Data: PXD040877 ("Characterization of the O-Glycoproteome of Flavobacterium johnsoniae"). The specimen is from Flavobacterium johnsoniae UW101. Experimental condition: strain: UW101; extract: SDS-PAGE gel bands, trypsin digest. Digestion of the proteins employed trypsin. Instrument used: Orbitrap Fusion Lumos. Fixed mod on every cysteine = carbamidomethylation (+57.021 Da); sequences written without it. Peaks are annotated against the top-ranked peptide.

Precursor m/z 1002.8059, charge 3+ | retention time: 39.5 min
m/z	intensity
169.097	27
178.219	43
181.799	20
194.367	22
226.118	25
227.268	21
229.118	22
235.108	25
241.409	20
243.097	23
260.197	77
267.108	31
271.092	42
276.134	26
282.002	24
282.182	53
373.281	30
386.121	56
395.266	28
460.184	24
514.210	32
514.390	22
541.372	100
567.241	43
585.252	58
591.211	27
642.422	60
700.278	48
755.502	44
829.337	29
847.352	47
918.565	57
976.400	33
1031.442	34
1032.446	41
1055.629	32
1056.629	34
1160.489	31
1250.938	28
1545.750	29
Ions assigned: 260.20 -> y2 | 373.28 -> y3 | 541.37 -> y5 | 642.42 -> y6 | 755.50 -> y7 | 918.57 -> y8 | 1055.63 -> y9 | 271.09 -> b2 | 386.12 -> b3 | 514.21 -> b4 | 585.25 -> b5 | 700.28 -> b6 | 847.35 -> b7 | 976.40 -> b17^2 | 567.24 -> b5-H2O | 829.34 -> b7-H2O | 243.10 -> a2 | 169.10 -> int. PA | 229.12 -> int. VE | 267.11 -> int. EH | 276.13 -> int. FQ | 282.18 -> int. PAL | 395.27 -> int. PALL | 1056.63 -> y9+i
Sequences that fit:
#1 [Delta:H(2)C(2)]-EDDKADFQMVETGTDNEHYITPALLK, 90%
Modified residues: an acetaldehyde adduct on the N-terminus
Error: -0.2 ppm
Explained intensity: 70%
Stretches of unproven order: E1-D2, Q8-E17, P22-A23, L25-K26